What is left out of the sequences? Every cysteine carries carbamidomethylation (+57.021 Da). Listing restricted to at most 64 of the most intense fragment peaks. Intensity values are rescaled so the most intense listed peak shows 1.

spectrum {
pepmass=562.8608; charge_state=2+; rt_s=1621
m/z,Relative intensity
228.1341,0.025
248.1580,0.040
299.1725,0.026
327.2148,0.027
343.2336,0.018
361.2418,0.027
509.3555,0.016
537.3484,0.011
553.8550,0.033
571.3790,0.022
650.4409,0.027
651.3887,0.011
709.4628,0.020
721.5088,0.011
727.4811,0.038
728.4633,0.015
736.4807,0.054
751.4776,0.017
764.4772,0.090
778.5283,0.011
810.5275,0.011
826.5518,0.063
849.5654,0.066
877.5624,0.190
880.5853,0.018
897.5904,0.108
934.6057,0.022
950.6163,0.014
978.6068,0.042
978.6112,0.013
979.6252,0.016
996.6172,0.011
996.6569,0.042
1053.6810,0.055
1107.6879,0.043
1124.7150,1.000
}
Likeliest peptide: AGVAVRPILTK
Confidence: very strong, 99%
Alternative assignments: none in contention
Mods: none; Monoisotopic mass: 1123.7077 Da; Bond coverage: 10 of 10; From protein: Coenzyme A biosynthesis bifunctional protein CoaBC (coaBC, A0A0H3CEG5); Organism: Caulobacter vibrioides
Labelled peaks: 228.13 b3, 248.16 y2, 299.17 b4, 327.21 int AVR, 343.23 y3-H2O, 361.24 y3, 553.86 precursor-H2O^2, 571.38 y5, 651.39 b7, 709.46 y6-H2O, 727.48 y6, 736.48 a8, 764.48 b8, 826.55 y7, 849.57 a9, 877.56 b9, 897.59 y8, 950.62 a10, 978.61 b10, 979.63 y9-NH3, 996.66 y9, 1053.68 y10, 1124.72 precursor

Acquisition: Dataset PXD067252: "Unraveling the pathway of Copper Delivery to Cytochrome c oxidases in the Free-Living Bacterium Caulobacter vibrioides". Sample: Caulobacter vibrioides NA1000. Conditions of this sample: strain: NA1000; material: whole cells. Digest: trypsin. The data come from timsTOF Pro.